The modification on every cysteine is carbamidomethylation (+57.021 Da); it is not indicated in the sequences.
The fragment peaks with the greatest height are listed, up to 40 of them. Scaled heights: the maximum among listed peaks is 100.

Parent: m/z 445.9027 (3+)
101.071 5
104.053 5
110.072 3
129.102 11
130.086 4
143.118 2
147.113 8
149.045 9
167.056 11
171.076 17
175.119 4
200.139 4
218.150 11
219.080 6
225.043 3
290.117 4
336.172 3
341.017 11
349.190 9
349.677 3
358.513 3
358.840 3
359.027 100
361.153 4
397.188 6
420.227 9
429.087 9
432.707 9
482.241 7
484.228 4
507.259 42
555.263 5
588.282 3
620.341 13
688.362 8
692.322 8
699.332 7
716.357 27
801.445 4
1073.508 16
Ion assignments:
mz,ion
147.113,y1
218.150,y2
349.190,y3
420.227,y4
507.259,y5
620.341,y6
129.102,b2^2+
716.357,b7
130.086,y1-NH3
200.139,y2-H2O
699.332,b7-NH3
349.677,b7-H2O^2+
688.362,a7
290.117,internal-SAM
361.153,internal-SAMA
104.053,immonium M
Top candidate: KKEDSGAISAMAK, almost certain
Modifications: none
Molecular formula: C55H98N16O20S
Precursor error: -0.1 ppm
Matched intensity: 40%
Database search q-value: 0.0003
Organism: Nematostella vectensis
Measured neutral mass: 1334.686 Da
Order not fixed by the main ion series: E3-A7

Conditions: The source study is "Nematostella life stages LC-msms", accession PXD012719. Species of origin: Nematostella vectensis. Eggs dejellied with cysteine; lysis in 8 M urea/ammonium bicarbonate, DTT/iodoacetamide, trypsin digestion, C18 StageTip desalting; nanoUHPLC 180-min gradient on 50 cm PepMap C18, Q Exactive Plus, data-dependent top-15 HCD. Proteolysis was carried out with trypsin. Note that fragments of known charge are reported as if singly charged.